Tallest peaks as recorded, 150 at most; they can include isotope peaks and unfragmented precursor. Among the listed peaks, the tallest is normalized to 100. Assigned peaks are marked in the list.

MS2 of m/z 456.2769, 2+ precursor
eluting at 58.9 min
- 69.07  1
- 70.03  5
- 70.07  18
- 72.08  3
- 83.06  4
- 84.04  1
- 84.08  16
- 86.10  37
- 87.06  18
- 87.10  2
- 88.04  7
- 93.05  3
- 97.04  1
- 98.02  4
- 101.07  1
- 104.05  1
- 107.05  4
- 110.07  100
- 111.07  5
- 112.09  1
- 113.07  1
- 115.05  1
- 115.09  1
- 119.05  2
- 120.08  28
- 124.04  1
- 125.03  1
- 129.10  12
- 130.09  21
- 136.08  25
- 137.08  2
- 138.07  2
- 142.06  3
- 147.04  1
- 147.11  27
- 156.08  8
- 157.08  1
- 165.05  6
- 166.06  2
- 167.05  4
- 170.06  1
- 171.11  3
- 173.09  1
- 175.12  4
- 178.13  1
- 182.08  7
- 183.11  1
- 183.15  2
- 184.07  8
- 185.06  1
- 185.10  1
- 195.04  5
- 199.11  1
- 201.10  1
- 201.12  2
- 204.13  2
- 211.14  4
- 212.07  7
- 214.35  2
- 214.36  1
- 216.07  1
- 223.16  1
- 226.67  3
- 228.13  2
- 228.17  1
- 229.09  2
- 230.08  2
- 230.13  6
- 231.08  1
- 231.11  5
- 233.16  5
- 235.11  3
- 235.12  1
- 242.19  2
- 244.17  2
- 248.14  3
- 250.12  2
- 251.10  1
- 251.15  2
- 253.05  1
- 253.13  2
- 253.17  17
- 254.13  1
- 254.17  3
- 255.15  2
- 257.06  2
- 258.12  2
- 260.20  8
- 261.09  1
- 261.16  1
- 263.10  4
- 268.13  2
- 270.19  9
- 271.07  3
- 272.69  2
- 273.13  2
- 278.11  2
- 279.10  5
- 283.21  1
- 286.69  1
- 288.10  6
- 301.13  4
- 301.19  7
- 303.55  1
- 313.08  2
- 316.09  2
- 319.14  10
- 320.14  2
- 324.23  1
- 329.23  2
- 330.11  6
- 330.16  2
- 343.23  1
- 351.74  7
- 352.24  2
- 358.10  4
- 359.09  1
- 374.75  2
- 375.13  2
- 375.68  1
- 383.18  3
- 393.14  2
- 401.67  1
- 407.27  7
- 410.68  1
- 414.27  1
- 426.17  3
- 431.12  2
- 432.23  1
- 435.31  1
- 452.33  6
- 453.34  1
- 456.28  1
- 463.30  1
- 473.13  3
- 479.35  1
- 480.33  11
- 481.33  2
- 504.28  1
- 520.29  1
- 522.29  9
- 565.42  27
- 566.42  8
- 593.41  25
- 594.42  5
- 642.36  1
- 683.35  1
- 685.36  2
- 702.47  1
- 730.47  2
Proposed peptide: none found
Measured neutral mass: 910.539 Da

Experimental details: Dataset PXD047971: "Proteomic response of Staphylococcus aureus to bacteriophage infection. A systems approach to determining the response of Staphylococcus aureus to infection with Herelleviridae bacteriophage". Source species: Staphylococcus aureus. Conditions of this sample: strain: SA191REV (sequence type 239); material: cells; medium: LB. The peptides come from proteins digested with trypsin. Recorded on Q Exactive HF.